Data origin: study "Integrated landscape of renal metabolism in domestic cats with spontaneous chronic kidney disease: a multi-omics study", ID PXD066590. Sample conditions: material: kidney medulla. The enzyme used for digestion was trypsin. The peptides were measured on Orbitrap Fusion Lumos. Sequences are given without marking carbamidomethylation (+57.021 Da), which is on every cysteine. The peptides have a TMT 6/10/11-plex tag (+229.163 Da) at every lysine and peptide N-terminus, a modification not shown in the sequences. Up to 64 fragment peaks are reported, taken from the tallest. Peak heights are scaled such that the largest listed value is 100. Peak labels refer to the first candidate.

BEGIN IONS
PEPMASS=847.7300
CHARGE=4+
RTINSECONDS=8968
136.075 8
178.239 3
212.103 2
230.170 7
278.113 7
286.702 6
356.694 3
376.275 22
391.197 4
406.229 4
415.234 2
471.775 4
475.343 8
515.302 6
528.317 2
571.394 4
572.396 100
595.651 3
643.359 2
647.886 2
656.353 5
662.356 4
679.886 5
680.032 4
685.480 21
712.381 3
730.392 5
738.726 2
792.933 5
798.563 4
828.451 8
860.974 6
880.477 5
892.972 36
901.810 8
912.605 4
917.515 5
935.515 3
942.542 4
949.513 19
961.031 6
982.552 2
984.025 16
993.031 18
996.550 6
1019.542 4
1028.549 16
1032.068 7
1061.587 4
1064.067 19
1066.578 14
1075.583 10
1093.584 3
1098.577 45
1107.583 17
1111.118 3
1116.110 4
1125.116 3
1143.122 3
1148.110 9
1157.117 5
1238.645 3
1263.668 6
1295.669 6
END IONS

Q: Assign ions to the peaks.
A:
y1 376.275
y2 475.343
y3 572.396
y3++ 286.702
y4 685.480
y5 798.563
y6 912.605
b3 515.302
b4 643.359
b5 730.392
b7 942.542
b10++ 679.886
b12++ 792.933
b13++ 828.451
b14++ 892.972
b15++ 949.513
b16++ 993.031
b17++ 1028.549
b18++ 1064.067
b19++ 1107.583
b20++ 1157.117
b21++ 1238.645
b22++ 1295.669
b5-H2O 712.381
b16-H2O++ 984.025
b17-H2O++ 1019.542
b19-H2O++ 1098.577
b20-H2O++ 1148.110
int(YN) 278.113
int(YNL) 391.197
imm(Y) 136.075
tag ion 230.170

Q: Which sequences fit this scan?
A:
#1 AVDQSVLLM[Oxidation]RPEAELSAASVYNLLPVK | 99%

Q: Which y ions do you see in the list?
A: y1, y2, y3, y4, y5 and y6.

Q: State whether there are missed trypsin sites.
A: No.

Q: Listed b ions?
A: b3, b4, b5, b7, b10, b12, b13, b14, b15, b16, b17, b18, b19, b20, b21 and b22.